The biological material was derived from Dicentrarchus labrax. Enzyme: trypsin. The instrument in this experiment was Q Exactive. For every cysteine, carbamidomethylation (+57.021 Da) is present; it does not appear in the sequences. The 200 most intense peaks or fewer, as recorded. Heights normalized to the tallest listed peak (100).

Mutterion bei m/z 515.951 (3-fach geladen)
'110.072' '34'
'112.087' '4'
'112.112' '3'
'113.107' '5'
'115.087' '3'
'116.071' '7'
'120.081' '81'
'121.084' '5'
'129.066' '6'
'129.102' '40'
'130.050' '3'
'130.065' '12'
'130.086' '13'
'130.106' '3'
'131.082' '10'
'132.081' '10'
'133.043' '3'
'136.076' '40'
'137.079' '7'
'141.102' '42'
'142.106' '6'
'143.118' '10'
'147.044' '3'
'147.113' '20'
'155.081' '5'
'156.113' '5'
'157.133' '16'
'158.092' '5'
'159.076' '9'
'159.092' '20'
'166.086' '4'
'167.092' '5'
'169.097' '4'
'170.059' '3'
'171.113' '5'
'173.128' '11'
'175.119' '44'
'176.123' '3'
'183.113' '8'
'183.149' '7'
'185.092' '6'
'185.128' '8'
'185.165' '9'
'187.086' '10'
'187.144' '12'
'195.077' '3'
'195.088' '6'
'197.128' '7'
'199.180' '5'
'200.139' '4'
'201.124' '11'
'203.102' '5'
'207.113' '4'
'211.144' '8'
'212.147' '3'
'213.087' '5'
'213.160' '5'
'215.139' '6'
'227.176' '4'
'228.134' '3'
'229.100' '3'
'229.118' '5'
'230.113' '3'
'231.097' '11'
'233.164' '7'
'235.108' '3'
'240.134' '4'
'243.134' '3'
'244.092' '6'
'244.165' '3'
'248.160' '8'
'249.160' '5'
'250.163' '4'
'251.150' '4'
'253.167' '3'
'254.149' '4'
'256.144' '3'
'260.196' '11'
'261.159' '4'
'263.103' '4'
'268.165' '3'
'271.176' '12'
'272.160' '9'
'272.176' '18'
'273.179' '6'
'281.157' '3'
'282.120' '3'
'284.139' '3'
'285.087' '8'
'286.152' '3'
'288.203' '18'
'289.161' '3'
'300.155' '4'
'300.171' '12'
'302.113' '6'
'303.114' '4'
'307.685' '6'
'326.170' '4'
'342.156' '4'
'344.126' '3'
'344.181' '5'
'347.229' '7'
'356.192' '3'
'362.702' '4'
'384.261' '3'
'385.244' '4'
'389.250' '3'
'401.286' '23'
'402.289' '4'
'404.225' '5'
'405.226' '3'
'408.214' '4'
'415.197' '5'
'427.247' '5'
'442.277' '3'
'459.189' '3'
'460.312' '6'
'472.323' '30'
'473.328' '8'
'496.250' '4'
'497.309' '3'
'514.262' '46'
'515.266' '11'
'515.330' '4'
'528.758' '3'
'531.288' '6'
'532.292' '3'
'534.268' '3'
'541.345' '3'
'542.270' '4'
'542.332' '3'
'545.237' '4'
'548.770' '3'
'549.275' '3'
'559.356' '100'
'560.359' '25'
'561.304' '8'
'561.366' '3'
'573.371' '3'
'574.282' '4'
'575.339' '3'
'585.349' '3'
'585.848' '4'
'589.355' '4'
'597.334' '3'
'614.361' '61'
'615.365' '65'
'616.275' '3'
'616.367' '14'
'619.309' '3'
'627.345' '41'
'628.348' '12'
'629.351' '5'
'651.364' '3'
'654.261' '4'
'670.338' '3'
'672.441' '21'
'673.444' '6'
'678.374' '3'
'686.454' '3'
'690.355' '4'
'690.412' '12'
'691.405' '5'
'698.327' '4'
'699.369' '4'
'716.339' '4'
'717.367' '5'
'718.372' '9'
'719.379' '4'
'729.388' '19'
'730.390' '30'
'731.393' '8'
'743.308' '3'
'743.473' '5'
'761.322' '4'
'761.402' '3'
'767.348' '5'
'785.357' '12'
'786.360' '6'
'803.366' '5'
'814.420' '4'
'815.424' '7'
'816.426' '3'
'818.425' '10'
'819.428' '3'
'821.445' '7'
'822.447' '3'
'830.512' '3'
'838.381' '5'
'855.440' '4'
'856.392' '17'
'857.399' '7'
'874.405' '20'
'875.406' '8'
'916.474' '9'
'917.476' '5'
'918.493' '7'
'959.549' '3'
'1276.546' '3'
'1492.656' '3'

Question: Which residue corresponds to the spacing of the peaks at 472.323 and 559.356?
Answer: A gap of 87.033 fits serine (S), residue mass 87.032.

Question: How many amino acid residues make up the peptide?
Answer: It has 15 residues.

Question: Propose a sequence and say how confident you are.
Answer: LFGHSSSSALSAILR - confident, 99%

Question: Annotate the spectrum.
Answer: 110.072: immonium H, 112.087: immonium R-NH3, 120.081: immonium F, 121.084: immonium F isotope, 158.092: y1-NH3, 175.119: y1, 176.123: y1 isotope, 233.164: a2, 254.149: int(SAL-H2O), 261.159: b2, 271.176: y2-NH3, 272.160: int(SAL), 282.120: int(GHS), 288.203: y2, 300.171: b3-H2O, 342.156: int(FGH), 384.261: y3-NH3, 385.244: int(LSAI), 401.286: y3, 402.289: y3 isotope, 472.323: y4, 473.328: y4 isotope, 528.758: b11-H2O^2, 541.345: y5-H2O, 542.270: b5, 542.332: y5-NH3, 559.356: y5, 560.359: y5 isotope, 561.366: y5 2nd isotope, 672.441: y6, 673.444: y6 isotope, 698.327: b7-H2O, 716.339: b7, 743.473: y7, 785.357: b8-H2O, 786.360: b8-H2O isotope, 803.366: b8, 830.512: y8, 856.392: b9-H2O, 857.399: b9-H2O isotope, 874.405: b9, 875.406: b9 isotope

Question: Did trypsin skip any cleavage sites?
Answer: It has none.

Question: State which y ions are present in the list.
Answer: y1, y2, y3, y4, y5, y6, y7 and y8.

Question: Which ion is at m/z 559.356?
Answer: The signal at m/z 559.356 corresponds to y5, namely the last 5 residues (SAILR), charge 1+.

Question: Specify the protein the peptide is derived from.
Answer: E3 ubiquitin-protein ligase HUWE1 (huwe1, A0A8C4I1S7), residues 3208 to 3222.